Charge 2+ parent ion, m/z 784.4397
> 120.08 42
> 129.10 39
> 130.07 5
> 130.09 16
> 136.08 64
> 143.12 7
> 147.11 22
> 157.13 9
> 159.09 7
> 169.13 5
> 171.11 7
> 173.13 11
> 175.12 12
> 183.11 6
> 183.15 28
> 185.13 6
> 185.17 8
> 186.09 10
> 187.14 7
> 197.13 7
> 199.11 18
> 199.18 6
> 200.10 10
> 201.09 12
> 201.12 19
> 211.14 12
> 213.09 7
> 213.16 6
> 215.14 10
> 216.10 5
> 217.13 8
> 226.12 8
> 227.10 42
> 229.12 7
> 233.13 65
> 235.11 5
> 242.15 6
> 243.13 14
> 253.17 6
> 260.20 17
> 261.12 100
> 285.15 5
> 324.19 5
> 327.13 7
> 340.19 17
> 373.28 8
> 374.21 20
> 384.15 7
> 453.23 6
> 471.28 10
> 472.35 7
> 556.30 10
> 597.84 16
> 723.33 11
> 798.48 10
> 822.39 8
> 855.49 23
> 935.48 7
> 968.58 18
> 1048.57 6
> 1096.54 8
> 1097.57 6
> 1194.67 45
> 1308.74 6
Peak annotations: {"147.11": "y_1 +K", "260.20": "y_2 +L", "373.28": "y_3 +L", "472.35": "y_4 +V", "798.48": "y_7 +PND", "855.49": "y_8 +G", "968.58": "y_9 +L", "1194.67": "y_11 +PE", "597.84": "y_11^2+", "261.12": "b_2 +YP", "374.21": "b_3 +I", "1096.54": "b_10", "129.10": "y_1-H2O", "130.09": "y_1-NH3", "233.13": "a_2", "143.12": "internal LG-CO", "171.11": "internal LG", "183.15": "internal PI-CO", "185.17": "internal VL-CO", "199.11": "internal PE-CO", "211.14": "internal PI", "213.16": "internal VL", "215.14": "internal EL-CO", "227.10": "internal PE", "243.13": "internal EL", "327.13": "internal PND", "384.15": "internal GPND", "136.08": "imm. Y"}
Peptide call: YPIPELGPNDVLLK
Confidence: confident, 99%
PTMs: none; Formula: C74H118N16O21; Intensity explained: 67%; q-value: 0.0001; Observed mass: 1566.865 Da; Specificity: one end was not made by the enzyme

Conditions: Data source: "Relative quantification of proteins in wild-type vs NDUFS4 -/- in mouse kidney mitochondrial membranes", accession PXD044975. The analysed material came from Mus musculus. Conditions of this sample: material: kidney mitochondrial membranes; genotype: Ndufs4 knockout (-/-); health: Leigh syndrome model; time: age 4-5 weeks. The proteins underwent trypsin digestion. Spectra were acquired by HCD fragmentation; the instrument was Q Exactive HF.